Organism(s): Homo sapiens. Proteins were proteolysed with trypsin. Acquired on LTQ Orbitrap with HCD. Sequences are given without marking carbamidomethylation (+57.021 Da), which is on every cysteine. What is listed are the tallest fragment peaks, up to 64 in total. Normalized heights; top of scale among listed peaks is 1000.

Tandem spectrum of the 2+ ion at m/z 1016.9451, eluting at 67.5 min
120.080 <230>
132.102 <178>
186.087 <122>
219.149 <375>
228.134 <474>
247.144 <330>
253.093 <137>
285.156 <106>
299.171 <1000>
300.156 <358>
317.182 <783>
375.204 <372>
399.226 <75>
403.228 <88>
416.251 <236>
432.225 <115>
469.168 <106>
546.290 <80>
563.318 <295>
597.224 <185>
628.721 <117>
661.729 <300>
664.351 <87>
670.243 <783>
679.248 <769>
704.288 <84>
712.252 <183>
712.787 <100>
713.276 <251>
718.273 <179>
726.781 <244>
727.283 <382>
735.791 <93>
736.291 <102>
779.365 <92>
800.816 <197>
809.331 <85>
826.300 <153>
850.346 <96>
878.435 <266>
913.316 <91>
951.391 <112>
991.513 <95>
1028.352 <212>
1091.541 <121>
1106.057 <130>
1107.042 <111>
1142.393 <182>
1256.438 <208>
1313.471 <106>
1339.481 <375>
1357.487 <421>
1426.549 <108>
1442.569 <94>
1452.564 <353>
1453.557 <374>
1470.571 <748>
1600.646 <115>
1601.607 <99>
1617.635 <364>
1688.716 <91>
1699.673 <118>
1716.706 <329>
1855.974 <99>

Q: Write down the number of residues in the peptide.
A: 18 amino acid residues.

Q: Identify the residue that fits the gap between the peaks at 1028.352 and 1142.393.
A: Observed difference: 114.041. Matching residue: asparagine (N). Residue mass: 114.043.

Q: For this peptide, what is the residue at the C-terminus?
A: Leucine or isoleucine, written L/I.

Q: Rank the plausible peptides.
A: HDSEQDNSDNNTIFVQGL
Probability: 99%
Other possibilities: -

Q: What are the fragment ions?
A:
| m/z | ion |
|---|---|
| 120.080 | imm F |
| 132.102 | y(1)+ |
| 186.087 | internal QG |
| 219.149 | internal FV-CO |
| 228.134 | internal VQ |
| 247.144 | internal FV |
| 253.093 | b(2)+ |
| 285.156 | internal VQG |
| 299.171 | y(3)-H2O+ |
| 300.156 | y(3)-NH3+ |
| 317.182 | y(3)+ |
| 375.204 | internal FVQ |
| 399.226 | y(4)-NH3+ |
| 416.251 | y(4)+ |
| 432.225 | internal FVQG |
| 469.168 | b(4)+ |
| 546.290 | y(5)-NH3+ |
| 563.318 | y(5)+ |
| 597.224 | b(5)+ |
| 628.721 | b(11)++ |
| 670.243 | b(12)-H2O++ |
| 679.248 | b(12)++ |
| 712.252 | b(6)+ |
| 726.781 | b(13)-H2O++ |
| 727.283 | b(13)-NH3++ |
| 735.791 | b(13)++ |
| 736.291 | b(13)++ M+1 |
| 800.816 | b(14)-NH3++ |
| 809.331 | b(14)++ |
| 826.300 | b(7)+ |
| 850.346 | b(15)-NH3++ |
| 951.391 | b(17)++ |
| 1028.352 | b(9)+ |
| 1142.393 | b(10)+ |
| 1256.438 | b(11)+ |
| 1339.481 | b(12)-H2O+ |
| 1357.487 | b(12)+ |
| 1442.569 | a(13)+ |
| 1452.564 | b(13)-H2O+ |
| 1453.557 | b(13)-NH3+ |
| 1470.571 | b(13)+ |
| 1617.635 | b(14)+ |
| 1688.716 | a(15)+ |
| 1699.673 | b(15)-NH3+ |
| 1716.706 | b(15)+ |

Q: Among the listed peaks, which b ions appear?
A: b2, b4, b5, b6, b7, b9, b10, b11, b12, b13, b14, b15 and b17.

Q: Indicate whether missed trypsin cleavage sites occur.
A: It has none.